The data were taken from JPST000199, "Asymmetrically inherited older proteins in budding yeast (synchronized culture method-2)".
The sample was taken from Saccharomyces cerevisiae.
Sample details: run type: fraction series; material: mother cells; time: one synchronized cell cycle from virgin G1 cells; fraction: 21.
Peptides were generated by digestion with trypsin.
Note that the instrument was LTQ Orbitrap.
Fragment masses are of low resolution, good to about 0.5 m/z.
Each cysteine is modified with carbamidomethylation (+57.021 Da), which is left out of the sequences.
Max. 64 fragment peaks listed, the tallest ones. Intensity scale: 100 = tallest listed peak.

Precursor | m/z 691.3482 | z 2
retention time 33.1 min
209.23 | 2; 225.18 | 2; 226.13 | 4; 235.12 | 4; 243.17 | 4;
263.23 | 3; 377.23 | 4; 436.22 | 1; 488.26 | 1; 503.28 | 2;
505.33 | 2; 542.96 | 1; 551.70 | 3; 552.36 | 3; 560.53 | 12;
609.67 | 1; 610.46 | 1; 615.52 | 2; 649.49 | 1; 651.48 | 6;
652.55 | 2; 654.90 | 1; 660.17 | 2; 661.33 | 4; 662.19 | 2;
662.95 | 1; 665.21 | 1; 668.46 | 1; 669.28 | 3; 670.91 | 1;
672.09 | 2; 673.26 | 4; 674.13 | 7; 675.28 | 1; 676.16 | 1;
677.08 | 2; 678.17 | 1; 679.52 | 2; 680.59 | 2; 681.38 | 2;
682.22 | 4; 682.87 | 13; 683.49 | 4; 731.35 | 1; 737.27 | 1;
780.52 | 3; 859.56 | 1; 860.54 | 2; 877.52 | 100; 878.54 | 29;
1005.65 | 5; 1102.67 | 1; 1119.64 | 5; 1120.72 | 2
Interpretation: YVNKPETNFNR [0.99]
Elemental formula: C61H92N18O19 | Error: +2.3 ppm | Matched intensity: 65% | Bonds covered: 5 of 10 | Protein match: Serine/threonine-protein kinase BUR1 (SGV1, P23293) | Position in protein: 560-570 | Taxon: Saccharomyces cerevisiae | Neutral mass: 1380.682 Da | Residues whose order the peaks leave open: Y1-V2, T7-R11
Ion assignments: {"235.12": "a2", "263.23": "b2", "377.23": "b3", "503.28": "y8++", "560.53": "y9++", "651.48": "y5", "652.55": "y5 isotope", "780.52": "y6", "860.54": "y7-NH3", "877.52": "y7", "878.54": "y7 isotope", "1005.65": "y8", "1119.64": "y9", "1120.72": "y9 isotope"}